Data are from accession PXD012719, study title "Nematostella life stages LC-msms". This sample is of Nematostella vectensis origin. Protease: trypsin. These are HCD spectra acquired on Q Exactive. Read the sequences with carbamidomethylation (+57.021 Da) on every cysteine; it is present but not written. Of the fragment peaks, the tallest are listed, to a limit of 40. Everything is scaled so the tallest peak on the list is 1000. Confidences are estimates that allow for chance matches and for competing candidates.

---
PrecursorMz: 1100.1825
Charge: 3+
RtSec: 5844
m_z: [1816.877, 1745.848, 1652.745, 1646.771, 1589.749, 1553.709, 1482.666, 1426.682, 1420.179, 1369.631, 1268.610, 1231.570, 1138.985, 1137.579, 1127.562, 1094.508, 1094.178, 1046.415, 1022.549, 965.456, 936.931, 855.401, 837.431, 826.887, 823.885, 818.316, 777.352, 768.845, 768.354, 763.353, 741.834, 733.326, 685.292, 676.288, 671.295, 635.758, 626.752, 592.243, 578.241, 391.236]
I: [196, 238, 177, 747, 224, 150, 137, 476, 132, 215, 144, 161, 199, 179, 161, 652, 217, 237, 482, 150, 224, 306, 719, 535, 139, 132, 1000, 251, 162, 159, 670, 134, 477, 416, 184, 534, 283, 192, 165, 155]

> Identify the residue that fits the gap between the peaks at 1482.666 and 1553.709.
The step is 71.043; alanine (A) has residue mass 71.037 and matches it.

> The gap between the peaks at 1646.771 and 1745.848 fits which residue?
Gap of 99.077 observed, consistent with residue mass 99.068 for valine (V).

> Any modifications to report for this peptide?
No, nothing to report.

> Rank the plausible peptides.
1) CGNKNEDLDHSVLAVGYGTMDGKPYWMIK [high, 99%]

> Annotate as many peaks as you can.
391.236 y3, 578.241 internal-PYWM, 592.243 b10++, 626.752 b11-H2O++, 635.758 b11++, 676.288 b12-H2O++, 685.292 b12++, 733.326 b13-NH3++, 741.834 b13++, 768.354 b14-H2O++, 768.845 b14-NH3++, 777.352 b14++, 818.316 b7, 823.885 y14++, 826.887 b15++, 837.431 y6, 855.401 b16++, 936.931 b17++, 1022.549 y8, 1046.415 b9, 1094.178 precursor-H2O+++, 1094.508 precursor-NH3+++, 1137.579 y9, 1138.985 b21++, 1231.570 b23++, 1268.610 y10, 1420.179 y25++, 1426.682 y12, 1482.666 b13, 1553.709 b14, 1589.749 y13, 1646.771 y14, 1745.848 y15, 1816.877 y16

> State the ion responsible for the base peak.
m/z 777.352 = b14++; the first 14 residues (CGNKNEDLDHSVLA), charge 2+.

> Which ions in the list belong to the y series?
y3, y6, y8, y9, y10, y12, y13, y14, y15, y16 and y25.

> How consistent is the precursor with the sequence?
Computed m/z 1100.1825, giving 0.0 ppm error.

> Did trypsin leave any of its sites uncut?
The sequence shows 1: after K4.